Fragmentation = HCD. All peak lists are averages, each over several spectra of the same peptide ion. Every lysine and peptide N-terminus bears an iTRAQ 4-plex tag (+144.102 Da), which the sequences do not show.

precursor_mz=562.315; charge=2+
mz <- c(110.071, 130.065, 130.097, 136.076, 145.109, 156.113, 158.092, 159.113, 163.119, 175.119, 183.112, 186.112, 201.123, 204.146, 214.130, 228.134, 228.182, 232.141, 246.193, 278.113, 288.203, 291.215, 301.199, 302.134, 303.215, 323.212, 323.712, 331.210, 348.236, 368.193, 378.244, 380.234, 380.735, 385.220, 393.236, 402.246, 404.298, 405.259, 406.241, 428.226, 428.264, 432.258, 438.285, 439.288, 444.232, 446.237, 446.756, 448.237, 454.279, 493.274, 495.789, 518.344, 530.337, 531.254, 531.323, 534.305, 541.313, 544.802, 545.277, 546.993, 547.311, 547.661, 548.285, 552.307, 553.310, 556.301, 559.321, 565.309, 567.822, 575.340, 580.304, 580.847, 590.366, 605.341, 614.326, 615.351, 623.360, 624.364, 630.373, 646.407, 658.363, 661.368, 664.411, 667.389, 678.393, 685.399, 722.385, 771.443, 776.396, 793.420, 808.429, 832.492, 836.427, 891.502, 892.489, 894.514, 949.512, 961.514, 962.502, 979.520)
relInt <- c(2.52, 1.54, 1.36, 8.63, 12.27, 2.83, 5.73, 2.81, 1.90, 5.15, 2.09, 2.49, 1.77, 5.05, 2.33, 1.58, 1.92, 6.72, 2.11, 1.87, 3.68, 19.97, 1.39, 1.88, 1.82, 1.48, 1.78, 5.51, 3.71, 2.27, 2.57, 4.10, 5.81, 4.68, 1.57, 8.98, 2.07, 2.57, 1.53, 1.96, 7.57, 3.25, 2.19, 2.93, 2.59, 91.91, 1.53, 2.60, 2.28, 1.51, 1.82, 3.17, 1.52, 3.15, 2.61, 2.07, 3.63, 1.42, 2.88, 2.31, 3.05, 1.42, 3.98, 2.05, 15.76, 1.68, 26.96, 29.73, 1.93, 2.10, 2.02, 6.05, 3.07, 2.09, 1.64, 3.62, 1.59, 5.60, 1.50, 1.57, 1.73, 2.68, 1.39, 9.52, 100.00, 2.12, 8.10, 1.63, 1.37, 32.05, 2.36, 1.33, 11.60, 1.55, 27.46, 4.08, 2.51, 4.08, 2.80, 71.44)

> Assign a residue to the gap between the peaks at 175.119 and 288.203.
Peak-to-peak difference 113.084; matches leucine or isoleucine (L/I), residue mass 113.084.

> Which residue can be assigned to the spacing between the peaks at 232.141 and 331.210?
The difference is 99.069, which corresponds to valine (V), residue mass 99.068.

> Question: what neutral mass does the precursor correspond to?
M = (m/z − 1.00728) × 2 = 1122.615 Da.

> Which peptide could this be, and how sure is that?
1) SVDIYNLR [very high]

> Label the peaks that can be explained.
175.119: y1; 288.203: y2; 402.246: y3; 565.309: y4; 678.393: y5; 793.420: y6; 892.489: y7; 232.141: b1; 331.210: b2; 446.237: b3; 559.321: b4; 722.385: b5; 836.427: b6; 949.512: b7; 158.092: y1-NH3; 385.220: y3-NH3; 548.285: y4-NH3; 661.368: y5-NH3; 776.396: y6-NH3; 428.226: b3-H2O; 541.313: b4-H2O; 204.146: a1; 303.215: a2; 531.323: a4; 808.429: a6; 553.310: p-H2O^2; 228.134: int(NL); 278.113: int(YN); 136.076: imm(Y); 145.109: tag ion

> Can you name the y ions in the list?
y1, y2, y3, y4, y5, y6 and y7.